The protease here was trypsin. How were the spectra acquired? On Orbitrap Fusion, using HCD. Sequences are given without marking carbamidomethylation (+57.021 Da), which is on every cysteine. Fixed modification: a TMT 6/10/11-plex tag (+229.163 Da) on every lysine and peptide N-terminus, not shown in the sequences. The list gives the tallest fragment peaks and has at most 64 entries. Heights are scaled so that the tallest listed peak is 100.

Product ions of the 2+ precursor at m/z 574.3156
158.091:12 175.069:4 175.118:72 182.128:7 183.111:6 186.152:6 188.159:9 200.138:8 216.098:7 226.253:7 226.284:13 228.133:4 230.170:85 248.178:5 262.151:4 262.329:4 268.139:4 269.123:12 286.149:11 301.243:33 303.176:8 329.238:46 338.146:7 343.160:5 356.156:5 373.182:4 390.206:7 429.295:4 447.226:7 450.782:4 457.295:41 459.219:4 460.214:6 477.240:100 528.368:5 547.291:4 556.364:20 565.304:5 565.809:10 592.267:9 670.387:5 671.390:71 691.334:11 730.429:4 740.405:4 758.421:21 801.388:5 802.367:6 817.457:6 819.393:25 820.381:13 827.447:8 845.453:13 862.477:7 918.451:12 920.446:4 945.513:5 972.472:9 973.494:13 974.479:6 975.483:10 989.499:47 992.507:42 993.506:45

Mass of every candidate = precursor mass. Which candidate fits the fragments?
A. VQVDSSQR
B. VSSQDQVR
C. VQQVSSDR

A
How many b and y ions match? 13 for A, 3 for B and 5 for C.

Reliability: very strong, 99%
Fragment assignments: y1-17 (158.091), int. SS (175.069), y1 (175.118), int. QV-28 (200.138), int. SQ (216.098), int. QV (228.133), tag ion (230.170), y2-17 (286.149), a1 (301.243), y2 (303.176), b1 (329.238), int. QVD (343.160), y3-17 (373.182), y3 (390.206), b2 (457.295), y4-17 (460.214), y4 (477.240), a3 (528.368), b3 (556.364), parent-18(2+) (565.304), y5 (592.267), b4 (671.390), y6 (691.334), a5 (730.429), b5-18 (740.405), b5 (758.421), y7-18 (801.388), y7-17 (802.367), a6 (817.457), y7 (819.393), b6-18 (827.447), b6 (845.453)